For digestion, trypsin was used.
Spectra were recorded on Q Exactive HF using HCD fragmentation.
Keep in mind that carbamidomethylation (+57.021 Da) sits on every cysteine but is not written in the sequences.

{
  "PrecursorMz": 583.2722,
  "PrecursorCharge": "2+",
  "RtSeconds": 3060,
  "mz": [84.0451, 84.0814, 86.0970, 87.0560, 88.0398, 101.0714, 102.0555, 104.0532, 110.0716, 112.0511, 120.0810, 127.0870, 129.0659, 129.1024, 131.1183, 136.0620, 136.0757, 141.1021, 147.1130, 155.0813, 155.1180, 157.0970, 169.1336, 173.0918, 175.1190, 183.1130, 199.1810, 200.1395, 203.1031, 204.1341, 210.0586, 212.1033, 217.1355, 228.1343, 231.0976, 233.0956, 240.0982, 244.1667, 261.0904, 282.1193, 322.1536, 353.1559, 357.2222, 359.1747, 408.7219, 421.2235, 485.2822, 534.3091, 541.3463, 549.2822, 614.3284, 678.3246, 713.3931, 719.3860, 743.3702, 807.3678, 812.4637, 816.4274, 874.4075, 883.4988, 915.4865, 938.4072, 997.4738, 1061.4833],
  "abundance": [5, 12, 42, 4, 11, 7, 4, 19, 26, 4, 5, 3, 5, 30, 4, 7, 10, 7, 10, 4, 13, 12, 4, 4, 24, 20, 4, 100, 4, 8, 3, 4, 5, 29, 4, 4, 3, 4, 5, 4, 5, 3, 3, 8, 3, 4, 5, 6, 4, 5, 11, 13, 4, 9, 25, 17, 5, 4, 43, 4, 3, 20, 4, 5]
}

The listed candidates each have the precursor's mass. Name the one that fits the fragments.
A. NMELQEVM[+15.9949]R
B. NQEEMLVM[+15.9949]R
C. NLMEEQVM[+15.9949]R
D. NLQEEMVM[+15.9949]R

(C)

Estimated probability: 99%
Annotated peaks:
- 175.12: y1
- 322.15: y2
- 421.22: y3
- 549.28: y4
- 678.32: y5
- 807.37: y6
- 938.41: y7
- 228.13: b2
- 359.17: b3
- 357.22: y3-CH4SO
- 485.28: y4-CH4SO
- 614.33: y5-CH4SO
- 743.37: y6-CH4SO
- 874.41: y7-CH4SO
- 87.06: a1
- 200.14: a2
- 233.10: internal ME-CO
- 261.09: internal ME
- 84.05: E-H2O immonium
- 86.10: L/I immonium
- 101.07: Q immonium
- 102.06: E immonium
- 104.05: M immonium